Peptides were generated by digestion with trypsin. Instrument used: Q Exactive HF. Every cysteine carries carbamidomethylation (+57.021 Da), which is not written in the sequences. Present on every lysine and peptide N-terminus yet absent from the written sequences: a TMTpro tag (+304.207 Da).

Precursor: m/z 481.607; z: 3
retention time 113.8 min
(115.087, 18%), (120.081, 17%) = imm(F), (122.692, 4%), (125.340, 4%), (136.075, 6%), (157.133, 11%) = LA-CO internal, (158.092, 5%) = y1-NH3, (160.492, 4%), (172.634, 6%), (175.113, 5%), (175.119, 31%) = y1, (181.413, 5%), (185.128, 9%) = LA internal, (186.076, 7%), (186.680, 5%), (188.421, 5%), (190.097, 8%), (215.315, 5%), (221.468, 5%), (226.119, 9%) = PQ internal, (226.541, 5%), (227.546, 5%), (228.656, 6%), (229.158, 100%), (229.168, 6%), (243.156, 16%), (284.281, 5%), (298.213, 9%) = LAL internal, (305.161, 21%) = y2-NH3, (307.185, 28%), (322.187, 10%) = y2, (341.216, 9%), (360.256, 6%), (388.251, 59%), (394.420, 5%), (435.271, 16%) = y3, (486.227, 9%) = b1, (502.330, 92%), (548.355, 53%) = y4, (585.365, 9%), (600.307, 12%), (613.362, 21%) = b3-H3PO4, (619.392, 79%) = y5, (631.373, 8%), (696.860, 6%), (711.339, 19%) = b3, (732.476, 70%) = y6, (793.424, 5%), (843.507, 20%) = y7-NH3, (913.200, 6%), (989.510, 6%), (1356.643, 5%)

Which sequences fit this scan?
T[Phospho]PQLALIFR
Assignment confidence: 99%
Close rivals: none

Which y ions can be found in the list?
y1, y2, y3, y4, y5 and y6.

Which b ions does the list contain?
b1 and b3.

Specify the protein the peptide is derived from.
Guanine deaminase (Gda, F7E134), residues 104 to 112.

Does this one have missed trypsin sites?
Zero.